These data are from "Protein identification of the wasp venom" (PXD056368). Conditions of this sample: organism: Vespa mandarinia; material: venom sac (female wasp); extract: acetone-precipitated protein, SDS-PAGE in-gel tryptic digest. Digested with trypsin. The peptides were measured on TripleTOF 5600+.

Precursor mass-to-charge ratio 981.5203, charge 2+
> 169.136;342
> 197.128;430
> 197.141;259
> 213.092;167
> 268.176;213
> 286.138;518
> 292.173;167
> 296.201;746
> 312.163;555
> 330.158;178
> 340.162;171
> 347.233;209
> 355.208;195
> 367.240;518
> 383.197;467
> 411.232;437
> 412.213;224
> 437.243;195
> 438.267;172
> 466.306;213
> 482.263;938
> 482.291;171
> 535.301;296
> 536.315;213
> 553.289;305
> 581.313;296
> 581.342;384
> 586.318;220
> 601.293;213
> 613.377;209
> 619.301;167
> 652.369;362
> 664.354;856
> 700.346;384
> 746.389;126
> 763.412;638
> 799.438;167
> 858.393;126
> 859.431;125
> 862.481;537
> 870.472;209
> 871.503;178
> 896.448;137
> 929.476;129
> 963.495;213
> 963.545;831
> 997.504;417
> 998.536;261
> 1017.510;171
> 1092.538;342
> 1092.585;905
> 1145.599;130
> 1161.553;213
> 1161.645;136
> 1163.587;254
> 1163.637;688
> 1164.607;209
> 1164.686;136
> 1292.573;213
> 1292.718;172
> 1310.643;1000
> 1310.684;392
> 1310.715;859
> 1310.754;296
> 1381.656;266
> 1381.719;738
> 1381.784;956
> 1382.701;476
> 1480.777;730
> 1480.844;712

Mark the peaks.
347.233 -> y3, 535.301 -> y5, 664.354 -> y6, 763.412 -> y7, 862.481 -> y8, 963.545 -> y9, 1092.585 -> y10, 1163.637 -> y11, 1310.684 -> y12, 1381.719 -> y13, 1480.777 -> y14, 286.138 -> b3, 383.197 -> b4, 482.263 -> b5, 652.369 -> b7, 799.438 -> b8, 870.472 -> b9, 746.389 -> y7-NH3, 1145.599 -> y11-H2O

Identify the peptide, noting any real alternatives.
VADPVVAFAETVVETSSLK
Certainty: secure

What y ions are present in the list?
y3, y5, y6, y7, y8, y9, y10, y11, y12, y13 and y14.